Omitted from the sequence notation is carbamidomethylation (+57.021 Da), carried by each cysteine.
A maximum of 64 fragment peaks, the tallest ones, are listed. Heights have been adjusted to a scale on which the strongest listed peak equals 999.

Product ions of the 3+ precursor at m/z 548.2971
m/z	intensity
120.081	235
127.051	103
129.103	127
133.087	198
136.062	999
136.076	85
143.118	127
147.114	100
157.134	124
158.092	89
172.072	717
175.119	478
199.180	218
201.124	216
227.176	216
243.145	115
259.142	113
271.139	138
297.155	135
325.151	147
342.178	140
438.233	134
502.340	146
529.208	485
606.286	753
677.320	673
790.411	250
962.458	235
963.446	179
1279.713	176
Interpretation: GNVAILLGDLANESTR
Conf.: confident, 99%
Alternatives: none in contention
PTMs: none
Molecular formula: C69H119N21O25
Theoretical neutral mass: 1641.8686 Da
Precursor mass error: +0.5 ppm
Bonds covered: 8 of 15
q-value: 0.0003
Observed mass: 1641.869 Da
Order not fixed by the main ion series: G1-N2, G8-D9, N12-T15
Matched peaks: 158.092 is y1-NH3 | 172.072 is b2 | 175.119 is y1 | 199.180 is int. IL-CO | 227.176 is int. IL | 243.145 is a3 | 259.142 is y2-NH3 | 271.139 is b3 | 325.151 is b4-NH3 | 342.178 is b4 | 438.233 is b5-NH3 | 606.286 is y5 | 677.320 is y6 | 790.411 is y7 | 962.458 is y9

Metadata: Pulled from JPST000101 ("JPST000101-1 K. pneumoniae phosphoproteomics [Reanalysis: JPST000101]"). Sample from Klebsiella pneumoniae. Sample details: extract: phosphopeptide enrichment. Digest: trypsin. Instrument of acquisition: TripleTOF 5600.